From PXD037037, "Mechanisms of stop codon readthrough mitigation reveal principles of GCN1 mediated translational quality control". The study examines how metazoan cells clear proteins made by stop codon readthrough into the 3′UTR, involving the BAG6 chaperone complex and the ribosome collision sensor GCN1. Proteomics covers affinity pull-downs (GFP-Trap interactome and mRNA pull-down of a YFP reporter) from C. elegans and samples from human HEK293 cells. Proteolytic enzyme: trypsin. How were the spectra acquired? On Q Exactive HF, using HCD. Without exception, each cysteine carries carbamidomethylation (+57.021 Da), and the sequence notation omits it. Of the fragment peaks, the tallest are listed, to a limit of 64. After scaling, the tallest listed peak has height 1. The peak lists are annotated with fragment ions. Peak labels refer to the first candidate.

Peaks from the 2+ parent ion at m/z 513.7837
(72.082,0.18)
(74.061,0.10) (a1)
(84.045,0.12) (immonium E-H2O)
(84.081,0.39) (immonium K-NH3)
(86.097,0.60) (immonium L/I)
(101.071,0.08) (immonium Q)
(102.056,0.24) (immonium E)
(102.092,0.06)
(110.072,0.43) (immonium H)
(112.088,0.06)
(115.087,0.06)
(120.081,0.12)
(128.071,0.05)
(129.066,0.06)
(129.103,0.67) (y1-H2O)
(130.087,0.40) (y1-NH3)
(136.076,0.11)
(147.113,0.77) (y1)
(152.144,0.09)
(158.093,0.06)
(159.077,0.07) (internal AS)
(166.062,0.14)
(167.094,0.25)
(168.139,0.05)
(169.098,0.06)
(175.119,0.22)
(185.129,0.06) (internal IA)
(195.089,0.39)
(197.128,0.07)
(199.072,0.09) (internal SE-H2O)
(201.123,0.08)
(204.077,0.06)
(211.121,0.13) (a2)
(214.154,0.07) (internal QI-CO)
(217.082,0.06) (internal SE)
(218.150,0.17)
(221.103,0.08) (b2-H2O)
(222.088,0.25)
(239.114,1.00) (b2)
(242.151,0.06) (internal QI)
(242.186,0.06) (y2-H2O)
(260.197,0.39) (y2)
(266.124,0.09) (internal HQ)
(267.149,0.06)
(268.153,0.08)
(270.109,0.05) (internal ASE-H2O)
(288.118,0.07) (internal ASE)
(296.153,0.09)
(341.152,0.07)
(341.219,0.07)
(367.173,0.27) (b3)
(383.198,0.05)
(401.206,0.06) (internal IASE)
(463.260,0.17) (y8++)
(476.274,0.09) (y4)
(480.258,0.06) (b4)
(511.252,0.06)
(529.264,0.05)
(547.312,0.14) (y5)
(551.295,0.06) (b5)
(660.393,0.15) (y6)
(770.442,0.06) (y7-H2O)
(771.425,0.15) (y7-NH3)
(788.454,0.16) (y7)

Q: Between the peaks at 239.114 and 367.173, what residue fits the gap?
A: Subtraction gives 128.059, which matches the residue mass of glutamine (Q) (128.059).

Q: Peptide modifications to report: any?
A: No modifications to list.

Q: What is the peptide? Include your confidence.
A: THQIASELK
Est. probability: 0.99

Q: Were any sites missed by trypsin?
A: There are none.

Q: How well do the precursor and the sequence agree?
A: Referenced to the computed m/z of 513.7826, the error is +2.2 ppm.

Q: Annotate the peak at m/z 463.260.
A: m/z 463.260: y8++, the last 8 residues (HQIASELK), charge 2+.